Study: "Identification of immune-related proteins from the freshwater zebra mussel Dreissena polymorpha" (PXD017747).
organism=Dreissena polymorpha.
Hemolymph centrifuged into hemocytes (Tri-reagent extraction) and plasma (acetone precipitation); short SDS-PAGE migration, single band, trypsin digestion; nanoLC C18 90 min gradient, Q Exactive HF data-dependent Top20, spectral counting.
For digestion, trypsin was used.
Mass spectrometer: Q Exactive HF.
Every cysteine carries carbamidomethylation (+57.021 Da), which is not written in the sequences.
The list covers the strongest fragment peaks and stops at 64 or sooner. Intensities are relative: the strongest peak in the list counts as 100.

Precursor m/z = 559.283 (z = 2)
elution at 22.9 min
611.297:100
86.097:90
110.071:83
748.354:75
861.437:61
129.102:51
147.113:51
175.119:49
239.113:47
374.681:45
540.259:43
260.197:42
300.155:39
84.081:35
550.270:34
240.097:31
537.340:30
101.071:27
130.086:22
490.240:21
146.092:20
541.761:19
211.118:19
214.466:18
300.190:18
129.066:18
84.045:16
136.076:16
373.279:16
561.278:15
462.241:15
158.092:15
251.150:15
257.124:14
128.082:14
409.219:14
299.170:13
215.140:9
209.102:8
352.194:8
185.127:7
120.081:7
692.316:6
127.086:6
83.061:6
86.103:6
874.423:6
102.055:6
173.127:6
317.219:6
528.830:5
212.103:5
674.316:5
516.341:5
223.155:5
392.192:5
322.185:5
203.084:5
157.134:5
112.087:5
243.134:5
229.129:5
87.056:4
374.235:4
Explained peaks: y1 at 175.119, y3 at 409.219, y4 at 540.259, y5 at 611.297, y6 at 748.354, y6++ at 374.681, y7 at 861.437, b2 at 257.124, y1-NH3 at 158.092, y3-NH3 at 392.192, b2-H2O at 239.113, b2-NH3 at 240.097, b3-H2O at 352.194, b4-NH3 at 490.240, b5-NH3 at 561.278, b6-NH3 at 692.316, a1 at 101.071, a2 at 229.129, p-H2O++ at 550.270, AM internal at 203.084, HA internal at 209.102, LH-CO internal at 223.155, LH internal at 251.150, LHA internal at 322.185, imm(Q-NH3) at 84.045, imm(L/I) at 86.097, imm(H) at 110.071, imm(R-NH3) at 112.087, imm(Y) at 136.076
Call: QQLHAMYAR, probability 99%
Formula: C48H76N16O13S; Theoretical neutral mass: 1116.5498 Da; Cleavages seen: 6 of 8; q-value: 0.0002; Organism: Dreissena polymorpha; Order taken from the database: Y7-A8